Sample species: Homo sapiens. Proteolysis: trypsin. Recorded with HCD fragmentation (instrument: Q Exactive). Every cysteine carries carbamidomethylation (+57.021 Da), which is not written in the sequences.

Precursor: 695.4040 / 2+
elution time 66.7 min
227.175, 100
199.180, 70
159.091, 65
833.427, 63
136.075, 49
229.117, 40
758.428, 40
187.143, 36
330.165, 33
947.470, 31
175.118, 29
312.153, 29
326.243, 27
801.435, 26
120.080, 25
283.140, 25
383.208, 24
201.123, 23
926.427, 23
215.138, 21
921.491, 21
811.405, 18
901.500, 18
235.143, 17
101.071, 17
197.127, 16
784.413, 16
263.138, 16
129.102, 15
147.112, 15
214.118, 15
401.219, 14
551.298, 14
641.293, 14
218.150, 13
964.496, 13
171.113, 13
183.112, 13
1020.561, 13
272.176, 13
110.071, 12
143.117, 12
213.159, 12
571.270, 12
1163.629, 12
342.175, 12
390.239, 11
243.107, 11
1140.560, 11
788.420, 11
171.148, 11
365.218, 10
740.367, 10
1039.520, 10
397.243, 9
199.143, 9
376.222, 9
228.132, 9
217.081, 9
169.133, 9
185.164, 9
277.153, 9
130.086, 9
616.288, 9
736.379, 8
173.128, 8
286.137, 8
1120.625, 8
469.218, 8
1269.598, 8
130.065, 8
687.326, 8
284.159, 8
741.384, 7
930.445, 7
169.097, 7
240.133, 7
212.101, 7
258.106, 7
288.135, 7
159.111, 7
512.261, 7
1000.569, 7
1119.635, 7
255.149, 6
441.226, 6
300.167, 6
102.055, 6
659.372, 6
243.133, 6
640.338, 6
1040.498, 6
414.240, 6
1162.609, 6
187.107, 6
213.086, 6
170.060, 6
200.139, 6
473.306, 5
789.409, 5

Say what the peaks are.
b_2 at 227.175, a_2 at 199.180, Imm-Y at 136.075, y_2-NH3 at 201.123, y_9 at 901.500, y_1-H2O at 129.102, y_1 at 147.112, y_2 at 218.150, y_11 at 1163.629, b_3 at 390.239, y_8 at 788.420, int(LYV) at 376.222, y_1-NH3 at 130.086, int(ADA) at 258.106, y_10 at 1000.569, Imm-E at 102.055, y_7 at 659.372, y_2-H2O at 200.139, y_5 at 473.306

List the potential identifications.
  LLYVLEADAAIAK | confident